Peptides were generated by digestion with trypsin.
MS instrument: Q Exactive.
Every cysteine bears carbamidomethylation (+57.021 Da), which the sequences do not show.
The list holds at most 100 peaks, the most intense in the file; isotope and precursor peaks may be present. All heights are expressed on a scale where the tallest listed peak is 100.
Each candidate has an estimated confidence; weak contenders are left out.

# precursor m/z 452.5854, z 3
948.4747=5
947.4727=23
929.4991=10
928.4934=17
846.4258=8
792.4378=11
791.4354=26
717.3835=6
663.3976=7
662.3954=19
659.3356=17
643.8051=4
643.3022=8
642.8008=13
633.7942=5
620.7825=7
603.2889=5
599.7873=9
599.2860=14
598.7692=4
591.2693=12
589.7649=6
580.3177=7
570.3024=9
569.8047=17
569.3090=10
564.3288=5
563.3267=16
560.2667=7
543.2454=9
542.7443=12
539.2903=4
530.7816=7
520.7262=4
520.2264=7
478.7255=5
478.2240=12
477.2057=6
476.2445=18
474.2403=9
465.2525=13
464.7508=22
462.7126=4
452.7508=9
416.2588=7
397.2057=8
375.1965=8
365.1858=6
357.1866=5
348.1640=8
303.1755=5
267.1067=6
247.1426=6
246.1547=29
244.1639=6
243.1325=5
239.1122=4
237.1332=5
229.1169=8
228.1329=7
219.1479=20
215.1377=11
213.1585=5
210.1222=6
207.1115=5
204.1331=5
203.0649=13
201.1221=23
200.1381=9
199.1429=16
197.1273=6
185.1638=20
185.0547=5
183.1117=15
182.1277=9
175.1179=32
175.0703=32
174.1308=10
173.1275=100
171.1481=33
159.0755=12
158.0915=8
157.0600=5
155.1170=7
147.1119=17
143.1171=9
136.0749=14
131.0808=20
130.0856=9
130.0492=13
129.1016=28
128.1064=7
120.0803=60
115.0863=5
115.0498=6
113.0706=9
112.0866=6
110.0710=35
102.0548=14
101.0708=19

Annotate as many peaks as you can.
ion	m/z
y1	175.1179
y2	303.1755
y3	416.2588
y4	563.3267
y5	662.3954
y6	791.4354
y7	928.4934
y7++	464.7508
b2	201.1221
y1-NH3	158.0915
y9-H2O++	569.3090
y9-NH3++	569.8047
b2-H2O	183.1117
a2	173.1275
imm Q	101.0708
imm E	102.0548
imm H	110.0710
imm R-NH3	112.0866
imm F	120.0803
a2 iso1	174.1308
y7++ iso1	465.2525
y4 iso1	564.3288
y9-NH3++ iso1	570.3024
y5 iso1	663.3976
y6 iso1	792.4378
y7 iso1	929.4991

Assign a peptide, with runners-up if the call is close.
TVQVHEVFLQR
Probability correct: 99%

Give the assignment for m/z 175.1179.
m/z 175.1179 is y1: the last residue (R), charge 1+.

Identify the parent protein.
Sorting nexin (SNX5, A0A671YP77), residues 141 to 151.

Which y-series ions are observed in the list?
y1, y2, y3, y4, y5, y6 and y7.